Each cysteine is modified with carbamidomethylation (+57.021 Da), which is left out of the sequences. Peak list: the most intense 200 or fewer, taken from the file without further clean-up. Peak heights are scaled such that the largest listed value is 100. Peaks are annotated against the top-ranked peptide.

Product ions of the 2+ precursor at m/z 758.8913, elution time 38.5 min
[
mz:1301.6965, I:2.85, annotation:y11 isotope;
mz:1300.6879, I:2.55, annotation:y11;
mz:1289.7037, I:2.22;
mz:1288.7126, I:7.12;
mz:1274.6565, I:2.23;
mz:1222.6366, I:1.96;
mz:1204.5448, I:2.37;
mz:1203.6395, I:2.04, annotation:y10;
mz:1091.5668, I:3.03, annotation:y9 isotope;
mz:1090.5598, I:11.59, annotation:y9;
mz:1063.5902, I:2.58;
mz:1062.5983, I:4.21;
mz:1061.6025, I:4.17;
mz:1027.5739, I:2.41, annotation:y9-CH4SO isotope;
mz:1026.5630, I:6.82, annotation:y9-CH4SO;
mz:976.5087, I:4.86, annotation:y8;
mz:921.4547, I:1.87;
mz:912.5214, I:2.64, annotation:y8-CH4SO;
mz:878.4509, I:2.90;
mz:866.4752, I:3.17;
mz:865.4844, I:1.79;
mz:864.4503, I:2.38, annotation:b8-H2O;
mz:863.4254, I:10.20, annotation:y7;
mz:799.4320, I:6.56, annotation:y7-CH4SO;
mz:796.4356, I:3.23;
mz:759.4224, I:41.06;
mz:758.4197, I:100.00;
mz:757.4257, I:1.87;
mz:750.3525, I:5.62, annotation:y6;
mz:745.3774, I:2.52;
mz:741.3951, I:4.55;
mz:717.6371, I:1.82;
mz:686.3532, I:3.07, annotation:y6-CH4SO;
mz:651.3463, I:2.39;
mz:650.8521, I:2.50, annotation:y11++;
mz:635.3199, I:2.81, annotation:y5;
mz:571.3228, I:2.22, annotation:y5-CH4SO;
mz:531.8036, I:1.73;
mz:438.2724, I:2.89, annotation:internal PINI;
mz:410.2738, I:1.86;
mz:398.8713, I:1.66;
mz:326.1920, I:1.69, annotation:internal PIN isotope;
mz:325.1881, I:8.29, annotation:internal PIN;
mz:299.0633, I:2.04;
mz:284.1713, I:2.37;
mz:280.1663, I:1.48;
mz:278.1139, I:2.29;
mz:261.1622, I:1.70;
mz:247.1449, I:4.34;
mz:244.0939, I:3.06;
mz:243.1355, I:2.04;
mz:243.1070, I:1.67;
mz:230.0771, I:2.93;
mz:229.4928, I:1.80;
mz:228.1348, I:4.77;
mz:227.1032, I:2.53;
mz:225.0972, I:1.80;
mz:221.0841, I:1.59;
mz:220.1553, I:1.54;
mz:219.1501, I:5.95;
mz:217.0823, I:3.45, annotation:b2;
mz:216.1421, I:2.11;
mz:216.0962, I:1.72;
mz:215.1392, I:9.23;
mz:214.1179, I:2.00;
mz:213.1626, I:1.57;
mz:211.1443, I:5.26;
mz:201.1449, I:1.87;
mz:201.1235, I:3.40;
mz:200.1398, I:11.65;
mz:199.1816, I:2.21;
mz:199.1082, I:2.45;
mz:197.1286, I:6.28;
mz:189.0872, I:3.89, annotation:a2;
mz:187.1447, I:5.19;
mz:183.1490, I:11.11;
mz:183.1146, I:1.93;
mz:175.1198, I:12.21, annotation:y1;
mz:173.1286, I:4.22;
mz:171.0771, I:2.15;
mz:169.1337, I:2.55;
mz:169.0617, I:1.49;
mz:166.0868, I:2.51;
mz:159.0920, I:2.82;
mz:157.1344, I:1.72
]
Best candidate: SEPINIIDALEM(ox)R, 99%
Elemental formula: C64H109N17O23S
Calculated monoisotopic mass: 1515.7603 Da
Precursor mass error: +5.1 ppm
Explained intensity: 24%
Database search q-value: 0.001
Specificity: one end was not made by the enzyme
Residues whose order the peaks leave open: S1-E2, A9-M12

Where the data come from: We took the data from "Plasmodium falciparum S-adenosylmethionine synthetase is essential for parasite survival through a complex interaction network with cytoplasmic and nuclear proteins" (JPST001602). Proteolysis was carried out with trypsin. Precursor fragmentation: HCD.